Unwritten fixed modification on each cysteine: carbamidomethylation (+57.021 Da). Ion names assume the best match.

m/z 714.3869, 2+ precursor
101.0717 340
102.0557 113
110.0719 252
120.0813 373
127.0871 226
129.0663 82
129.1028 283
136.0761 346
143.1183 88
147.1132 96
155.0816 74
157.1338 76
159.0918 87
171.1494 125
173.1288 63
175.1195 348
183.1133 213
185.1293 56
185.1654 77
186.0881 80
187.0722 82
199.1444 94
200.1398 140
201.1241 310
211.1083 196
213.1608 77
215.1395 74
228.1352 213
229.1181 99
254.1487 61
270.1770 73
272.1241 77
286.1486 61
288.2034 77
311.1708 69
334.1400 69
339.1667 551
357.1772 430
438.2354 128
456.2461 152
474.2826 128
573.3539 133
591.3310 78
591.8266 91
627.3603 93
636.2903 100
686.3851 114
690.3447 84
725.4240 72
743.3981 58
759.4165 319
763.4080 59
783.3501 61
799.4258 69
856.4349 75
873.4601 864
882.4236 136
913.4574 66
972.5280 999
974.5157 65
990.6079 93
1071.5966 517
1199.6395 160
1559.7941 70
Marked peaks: 101.07 -> immonium Q; 102.06 -> a1; 159.09 -> immonium W; 171.15 -> internal VV-CO; 175.12 -> y1; 187.07 -> internal GE; 199.14 -> internal VV; 200.14 -> internal VQ-CO; 201.12 -> a2; 211.11 -> b2-H2O; 228.14 -> internal VQ; 229.12 -> b2; 288.20 -> y2; 339.17 -> b3-H2O; 357.18 -> b3; 438.24 -> b4-H2O; 456.25 -> b4; 474.28 -> y3; 573.35 -> y4; 591.33 -> y10-H2O^2+; 759.42 -> y6; 856.43 -> y7-NH3; 873.46 -> y7; 972.53 -> y8; 1071.60 -> y9
Putative peptide: EVQVVNGEVWIR (prob. 0.99)
Calculated monoisotopic mass: 1426.7569 Da | Mass error: +1.7 ppm | Matched intensity: 60% | Backbone bonds with an ion: 9 of 11 | Stretches of unproven order: E1-V2, G7-E8

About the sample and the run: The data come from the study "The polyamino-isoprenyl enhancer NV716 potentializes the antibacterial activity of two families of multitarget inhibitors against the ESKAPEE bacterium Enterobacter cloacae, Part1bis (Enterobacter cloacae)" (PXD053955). Material from Enterobacter cloacae was analysed. Recorded for this sample: strain: ATCC 23355; material: cell lysate; extract: streptavidin enrichment of click-labelled proteins. Cleaved with trypsin. Which instrument? Q Exactive Plus. Fragments with a clear isotope pattern were recalculated as singly charged ions.